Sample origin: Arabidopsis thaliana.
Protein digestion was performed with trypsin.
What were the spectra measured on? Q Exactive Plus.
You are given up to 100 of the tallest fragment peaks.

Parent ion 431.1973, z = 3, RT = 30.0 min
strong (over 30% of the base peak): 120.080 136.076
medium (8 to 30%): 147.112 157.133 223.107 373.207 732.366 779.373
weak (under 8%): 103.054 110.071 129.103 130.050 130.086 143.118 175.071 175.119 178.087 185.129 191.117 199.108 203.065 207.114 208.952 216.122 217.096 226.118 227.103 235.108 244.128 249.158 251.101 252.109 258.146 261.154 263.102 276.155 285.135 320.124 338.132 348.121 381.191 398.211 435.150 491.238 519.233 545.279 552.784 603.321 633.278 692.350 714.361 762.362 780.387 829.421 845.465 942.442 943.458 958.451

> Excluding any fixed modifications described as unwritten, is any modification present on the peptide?
No, none.

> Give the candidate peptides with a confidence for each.
* FDSYSFFHNK [0.99]

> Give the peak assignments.
147.112 (y1), 261.154 (y2), 398.211 (y3), 545.279 (y4), 692.350 (y5), 779.373 (y6), 942.442 (y7), 263.102 (b2), 129.103 (y1-H2O), 130.086 (y1-NH3), 244.128 (y2-NH3), 381.191 (y3-NH3), 762.362 (y6-NH3), 235.108 (a2), 175.071 (internal DS-CO), 203.065 (internal DS), 223.107 (internal SY-CO), 251.101 (internal SY), 252.109 (internal HN), 285.135 (internal FH), 320.124 (internal SYS-H2O), 338.132 (internal SYS), 519.233 (internal SFFH), 110.071 (immonium H), 120.080 (immonium F), 136.076 (immonium Y)

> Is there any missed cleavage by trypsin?
Missed sites: 0.

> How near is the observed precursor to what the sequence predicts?
The error is +2.4 ppm, given a calculated m/z of 431.1963.